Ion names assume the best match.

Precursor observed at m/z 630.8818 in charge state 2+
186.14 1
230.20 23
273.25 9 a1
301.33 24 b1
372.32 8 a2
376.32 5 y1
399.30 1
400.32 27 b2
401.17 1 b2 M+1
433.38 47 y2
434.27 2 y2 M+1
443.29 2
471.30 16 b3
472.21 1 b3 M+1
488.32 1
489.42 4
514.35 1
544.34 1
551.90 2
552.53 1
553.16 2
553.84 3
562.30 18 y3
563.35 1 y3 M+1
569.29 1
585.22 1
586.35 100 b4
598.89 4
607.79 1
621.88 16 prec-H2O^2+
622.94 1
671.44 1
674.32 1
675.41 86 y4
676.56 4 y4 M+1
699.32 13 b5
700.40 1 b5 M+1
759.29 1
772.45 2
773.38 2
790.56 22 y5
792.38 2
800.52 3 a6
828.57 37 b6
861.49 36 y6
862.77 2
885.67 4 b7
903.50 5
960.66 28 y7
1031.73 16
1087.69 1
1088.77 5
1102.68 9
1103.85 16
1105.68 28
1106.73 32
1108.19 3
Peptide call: [TMT6plex]-AVADLEGK[TMT6plex] (0.99)
Mods: a TMT 6/10/11-plex tag on the N-terminus and a TMT 6/10/11-plex tag on K8 | Calculated mass: 1259.7491 Da | Precursor error: -0.0 ppm | Matched intensity: 74% | Cleavages seen: 7 of 7 | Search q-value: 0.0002 | From protein: Ribosome assembly protein Noc2 (PAPYR_4195, A0ABQ8UNC4) | Protein's organism: Paratrimastix pyriformis | Neutral mass: 1259.749 Da

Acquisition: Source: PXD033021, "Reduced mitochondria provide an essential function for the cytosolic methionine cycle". The biological material was derived from Paratrimastix pyriformis. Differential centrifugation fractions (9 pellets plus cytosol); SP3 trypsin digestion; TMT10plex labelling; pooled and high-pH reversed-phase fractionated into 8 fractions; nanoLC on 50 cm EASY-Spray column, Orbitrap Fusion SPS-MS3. Sample conditions: material: cells; tmt channels: differential centrifugation subcellular fractions (LOPIT). For digestion, trypsin was used. Spectra were recorded on Orbitrap Fusion using CID fragmentation. Expect fragment mass errors of up to 0.5 m/z.